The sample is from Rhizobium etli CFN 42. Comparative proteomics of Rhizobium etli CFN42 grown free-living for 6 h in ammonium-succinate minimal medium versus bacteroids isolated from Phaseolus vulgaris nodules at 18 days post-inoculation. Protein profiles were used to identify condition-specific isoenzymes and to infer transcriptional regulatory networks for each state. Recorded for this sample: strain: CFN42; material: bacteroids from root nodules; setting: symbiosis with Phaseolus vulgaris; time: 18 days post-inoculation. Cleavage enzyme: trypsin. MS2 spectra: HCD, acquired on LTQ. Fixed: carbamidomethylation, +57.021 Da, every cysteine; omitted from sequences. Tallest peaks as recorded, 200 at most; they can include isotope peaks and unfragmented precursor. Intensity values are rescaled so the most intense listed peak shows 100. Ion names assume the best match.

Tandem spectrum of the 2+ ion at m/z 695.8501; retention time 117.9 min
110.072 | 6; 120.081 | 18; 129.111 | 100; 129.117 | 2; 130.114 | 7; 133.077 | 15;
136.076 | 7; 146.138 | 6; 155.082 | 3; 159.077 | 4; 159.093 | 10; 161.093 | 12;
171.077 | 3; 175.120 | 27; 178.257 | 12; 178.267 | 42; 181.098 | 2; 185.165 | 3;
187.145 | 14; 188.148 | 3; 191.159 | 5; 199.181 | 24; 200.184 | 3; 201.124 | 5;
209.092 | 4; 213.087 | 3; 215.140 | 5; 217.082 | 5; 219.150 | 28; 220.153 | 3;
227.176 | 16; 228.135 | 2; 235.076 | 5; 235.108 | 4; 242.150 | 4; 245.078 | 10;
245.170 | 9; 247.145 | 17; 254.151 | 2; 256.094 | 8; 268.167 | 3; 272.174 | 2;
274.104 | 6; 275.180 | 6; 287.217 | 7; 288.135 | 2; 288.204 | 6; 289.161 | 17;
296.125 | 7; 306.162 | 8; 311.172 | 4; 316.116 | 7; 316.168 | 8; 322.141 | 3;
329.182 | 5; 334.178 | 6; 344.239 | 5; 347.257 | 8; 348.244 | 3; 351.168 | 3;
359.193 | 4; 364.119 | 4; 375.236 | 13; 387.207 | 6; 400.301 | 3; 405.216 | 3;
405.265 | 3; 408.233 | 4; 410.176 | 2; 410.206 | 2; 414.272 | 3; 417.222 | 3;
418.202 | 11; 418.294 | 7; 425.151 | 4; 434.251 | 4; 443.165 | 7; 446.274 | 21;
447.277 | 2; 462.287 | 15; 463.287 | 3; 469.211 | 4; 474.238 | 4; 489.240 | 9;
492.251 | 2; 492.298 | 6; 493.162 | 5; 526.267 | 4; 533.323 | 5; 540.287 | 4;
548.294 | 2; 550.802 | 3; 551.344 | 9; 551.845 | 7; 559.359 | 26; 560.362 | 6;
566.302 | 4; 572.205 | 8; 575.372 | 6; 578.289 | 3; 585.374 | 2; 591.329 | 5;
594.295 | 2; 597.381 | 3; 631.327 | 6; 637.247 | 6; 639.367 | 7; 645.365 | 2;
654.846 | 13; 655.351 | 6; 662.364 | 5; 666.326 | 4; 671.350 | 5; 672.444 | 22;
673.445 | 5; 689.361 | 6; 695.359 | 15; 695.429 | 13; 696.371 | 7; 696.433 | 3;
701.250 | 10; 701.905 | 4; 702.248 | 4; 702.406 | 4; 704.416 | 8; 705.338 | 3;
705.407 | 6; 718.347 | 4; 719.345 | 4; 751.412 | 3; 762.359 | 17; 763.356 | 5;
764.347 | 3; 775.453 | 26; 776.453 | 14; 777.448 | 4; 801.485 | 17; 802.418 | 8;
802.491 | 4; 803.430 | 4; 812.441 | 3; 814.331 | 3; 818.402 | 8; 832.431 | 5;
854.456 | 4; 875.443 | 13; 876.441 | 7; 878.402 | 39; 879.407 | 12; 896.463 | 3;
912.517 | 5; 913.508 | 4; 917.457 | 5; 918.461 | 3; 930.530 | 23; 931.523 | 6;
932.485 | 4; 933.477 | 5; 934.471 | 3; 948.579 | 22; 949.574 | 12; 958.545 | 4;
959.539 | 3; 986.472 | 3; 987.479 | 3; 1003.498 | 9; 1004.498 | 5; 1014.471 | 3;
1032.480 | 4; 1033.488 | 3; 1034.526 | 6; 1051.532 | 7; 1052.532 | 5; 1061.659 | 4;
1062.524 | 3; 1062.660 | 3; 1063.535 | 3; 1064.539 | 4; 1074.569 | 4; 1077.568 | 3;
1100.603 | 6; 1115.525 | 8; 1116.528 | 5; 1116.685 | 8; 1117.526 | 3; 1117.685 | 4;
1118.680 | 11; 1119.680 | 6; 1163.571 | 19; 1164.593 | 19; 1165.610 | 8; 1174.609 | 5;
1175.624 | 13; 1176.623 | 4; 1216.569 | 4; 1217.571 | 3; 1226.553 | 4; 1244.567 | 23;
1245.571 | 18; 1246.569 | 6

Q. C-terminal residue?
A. That is arginine (R).

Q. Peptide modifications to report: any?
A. Yes; oxidation on M4.

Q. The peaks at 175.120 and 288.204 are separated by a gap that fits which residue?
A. Observed difference: 113.084. Matching residue: leucine or isoleucine (L/I). Residue mass: 113.084.

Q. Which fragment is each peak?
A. 175.120 y1, 209.092 b2-H2O, 288.204 y2, 296.125 b3-H2O, 375.236 y3, 443.165 b4-H2O, 446.274 y4, 447.277 y4 M+1, 559.359 y5, 560.362 y5 M+1, 572.205 b5-H2O, 631.327 y11 2+, 672.444 y6, 673.445 y6 M+1, 701.250 b6-H2O, 702.248 b6-H2O M+1, 801.485 y7, 802.491 y7 M+1, 814.331 b7-H2O, 912.517 y8-H2O, 913.508 y8-NH3, 930.530 y8, 1077.568 y9, 1100.603 y10-CH4SO, 1164.593 y10

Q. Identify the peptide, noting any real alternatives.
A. EPSM[Oxidation]EEILASIR
Confidence in the match: 0.99

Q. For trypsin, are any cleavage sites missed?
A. Zero.

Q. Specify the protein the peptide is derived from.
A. Hypothetical conserved protein (RHE_CH01810, Q2K983), residues 9 to 20.

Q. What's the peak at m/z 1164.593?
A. mz=1164.593; ion=y10; description=the last 10 residues (SMEEILASIR), charge 1+